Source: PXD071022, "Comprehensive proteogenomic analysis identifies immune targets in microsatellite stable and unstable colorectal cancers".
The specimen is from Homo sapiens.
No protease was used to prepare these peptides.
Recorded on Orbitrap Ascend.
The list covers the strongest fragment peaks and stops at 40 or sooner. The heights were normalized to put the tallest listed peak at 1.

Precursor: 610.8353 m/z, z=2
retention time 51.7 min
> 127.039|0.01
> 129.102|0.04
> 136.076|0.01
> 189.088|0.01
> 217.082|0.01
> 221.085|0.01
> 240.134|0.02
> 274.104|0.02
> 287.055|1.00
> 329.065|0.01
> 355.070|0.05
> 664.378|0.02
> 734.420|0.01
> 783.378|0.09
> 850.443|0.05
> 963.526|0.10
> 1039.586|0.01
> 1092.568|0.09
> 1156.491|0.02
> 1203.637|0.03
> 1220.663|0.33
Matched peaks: y5 at 664.378, y7 +GE at 850.443, y8 +L at 963.526, y9 +E at 1092.568, b9 at 1039.586, b2-18 at 240.134, p at 1220.663, imm. Y at 136.076
Hits:
1. KELGEVRVQY [near certain, 99%]
Modifications: none
Chemical formula: C54H89N15O17
Theoretical neutral mass: 1219.6561 Da
Matched intensity: 32%
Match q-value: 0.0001
Protein match: Alpha-1,3-mannosyl-glycoprotein 2-beta-N-acetylglucosaminyltransferase (MGAT1, P26572)